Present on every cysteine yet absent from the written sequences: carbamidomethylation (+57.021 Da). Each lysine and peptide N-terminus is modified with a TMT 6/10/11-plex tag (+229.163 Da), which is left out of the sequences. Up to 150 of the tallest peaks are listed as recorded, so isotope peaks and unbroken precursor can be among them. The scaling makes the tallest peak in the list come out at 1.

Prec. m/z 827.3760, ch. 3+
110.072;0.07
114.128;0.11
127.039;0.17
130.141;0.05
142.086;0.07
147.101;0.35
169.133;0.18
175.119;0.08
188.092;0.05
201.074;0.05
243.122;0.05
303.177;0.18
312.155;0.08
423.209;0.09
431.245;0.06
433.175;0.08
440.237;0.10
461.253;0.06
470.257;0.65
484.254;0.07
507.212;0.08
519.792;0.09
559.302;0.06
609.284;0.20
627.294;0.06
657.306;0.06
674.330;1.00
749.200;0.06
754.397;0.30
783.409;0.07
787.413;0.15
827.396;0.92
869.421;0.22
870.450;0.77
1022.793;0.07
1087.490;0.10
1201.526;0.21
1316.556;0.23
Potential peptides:
1. NSQDIT[+79.9663]PVDNSMDSNIHQR 0.99
Elemental formula: C94[13C]4H160N30[15N]O40PS | Monoisotopic mass: 2479.1002 Da | Intensity explained: 53% | Bond coverage: 12 of 18 | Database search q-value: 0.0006 | Protein match: Neogenin (Neo1, P97798) | Protein's organism: Mus musculus | Measured neutral mass: 2479.106 Da | Order taken from the database: N1-S2, T6-V8, S11-M12, S14-I16
Identified fragments: 110.07 = imm(H), 130.14 = reporter, 175.12 = y_1, 303.18 = y_2, 312.16 = internal PVD, 423.21 = y_3-17, 431.25 = b_2, 440.24 = y_3, 559.30 = b_3, 657.31 = b_4-17, 674.33 = b_4, 754.40 = y_6, 787.41 = b_5, 869.42 = y_7, 870.45 = b_6-98, 1087.49 = y_9, 1201.53 = y_10, 1316.56 = y_11

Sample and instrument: The sample under study is from Mus musculus. Conditions of this sample: method: TMT labelled, phosphopeptide enrichment, LC-MS/MS. The enzyme used for digestion was trypsin. The peptide ions were fragmented by HCD.